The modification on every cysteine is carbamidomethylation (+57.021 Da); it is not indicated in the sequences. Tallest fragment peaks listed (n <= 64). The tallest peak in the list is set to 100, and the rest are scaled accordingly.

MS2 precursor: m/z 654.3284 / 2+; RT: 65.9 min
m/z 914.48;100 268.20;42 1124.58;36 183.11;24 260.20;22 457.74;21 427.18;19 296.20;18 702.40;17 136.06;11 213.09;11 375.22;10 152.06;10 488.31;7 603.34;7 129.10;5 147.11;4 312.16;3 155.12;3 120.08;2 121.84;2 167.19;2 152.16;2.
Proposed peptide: IS[Phospho]IPDVDLDLK
Match probability: 99%
Close rivals: none found
Theoretical neutral mass: 1306.6421 Da; Matched intensity: 71%; Protein: Neuroblast differentiation-associated protein AHNAK (AHNAK, Q09666); Taxon: Homo sapiens; Observed mass: 1306.642 Da
Matched peaks: 914.48 = y8 | 183.11 = b2-H3PO4 | 260.20 = y2 | 457.74 = y8^2 | 427.18 = int. PDVD | 296.20 = b3-H3PO4 | 702.40 = y6 | 213.09 = int. PD | 375.22 = y3 | 488.31 = y4 | 603.34 = y5 | 129.10 = y1-H2O | 147.11 = y1 | 312.16 = int. PDV

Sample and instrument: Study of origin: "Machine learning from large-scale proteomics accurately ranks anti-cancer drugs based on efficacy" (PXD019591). Sample source (organism): Homo sapiens. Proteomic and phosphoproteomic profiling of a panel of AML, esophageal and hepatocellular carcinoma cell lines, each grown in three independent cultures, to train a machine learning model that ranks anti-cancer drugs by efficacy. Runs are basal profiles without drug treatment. Sample details: material: cancer cell line. Proteins were cut into peptides with trypsin. Data acquired on Q Exactive Plus.